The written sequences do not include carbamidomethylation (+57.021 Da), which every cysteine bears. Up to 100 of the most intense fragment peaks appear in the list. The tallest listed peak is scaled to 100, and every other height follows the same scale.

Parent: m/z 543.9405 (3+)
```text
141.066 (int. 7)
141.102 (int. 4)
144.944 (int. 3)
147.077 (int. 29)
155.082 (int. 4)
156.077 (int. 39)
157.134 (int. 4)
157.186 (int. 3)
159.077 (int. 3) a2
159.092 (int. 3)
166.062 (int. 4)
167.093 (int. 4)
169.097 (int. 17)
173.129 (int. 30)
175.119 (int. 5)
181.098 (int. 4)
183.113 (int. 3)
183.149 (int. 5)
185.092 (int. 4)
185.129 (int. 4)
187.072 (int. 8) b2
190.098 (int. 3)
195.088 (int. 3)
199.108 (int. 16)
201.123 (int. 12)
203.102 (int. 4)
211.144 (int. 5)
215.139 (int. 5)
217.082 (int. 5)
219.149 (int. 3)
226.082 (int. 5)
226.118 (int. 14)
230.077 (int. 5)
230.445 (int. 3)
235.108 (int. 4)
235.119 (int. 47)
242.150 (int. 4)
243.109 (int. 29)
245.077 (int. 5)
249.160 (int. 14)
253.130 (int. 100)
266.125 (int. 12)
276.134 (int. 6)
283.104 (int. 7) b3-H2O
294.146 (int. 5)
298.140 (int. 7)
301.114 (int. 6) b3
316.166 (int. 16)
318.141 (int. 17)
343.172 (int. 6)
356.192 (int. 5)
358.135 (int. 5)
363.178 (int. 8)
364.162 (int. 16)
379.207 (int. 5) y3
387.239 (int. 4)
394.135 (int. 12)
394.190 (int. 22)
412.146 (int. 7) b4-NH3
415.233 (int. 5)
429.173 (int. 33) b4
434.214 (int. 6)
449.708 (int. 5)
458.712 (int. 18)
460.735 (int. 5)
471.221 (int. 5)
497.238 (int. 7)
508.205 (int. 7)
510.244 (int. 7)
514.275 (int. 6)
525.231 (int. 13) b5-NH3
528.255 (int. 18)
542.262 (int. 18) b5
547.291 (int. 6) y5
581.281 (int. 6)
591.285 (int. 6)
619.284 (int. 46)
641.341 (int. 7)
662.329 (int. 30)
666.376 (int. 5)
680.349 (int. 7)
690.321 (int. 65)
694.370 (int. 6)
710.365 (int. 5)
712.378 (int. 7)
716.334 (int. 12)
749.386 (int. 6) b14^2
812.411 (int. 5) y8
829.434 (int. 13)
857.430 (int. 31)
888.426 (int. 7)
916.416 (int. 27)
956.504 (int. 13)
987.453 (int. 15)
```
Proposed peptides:
1. ADNQIYIAGHPAFVN (confidence 0.90)
Modifications: none
Mass error: +3.0 ppm
Backbone bonds with an ion: 8 of 14

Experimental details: The spectra come from peptides that were not subjected to protease digestion. The spectra were recorded on Q Exactive.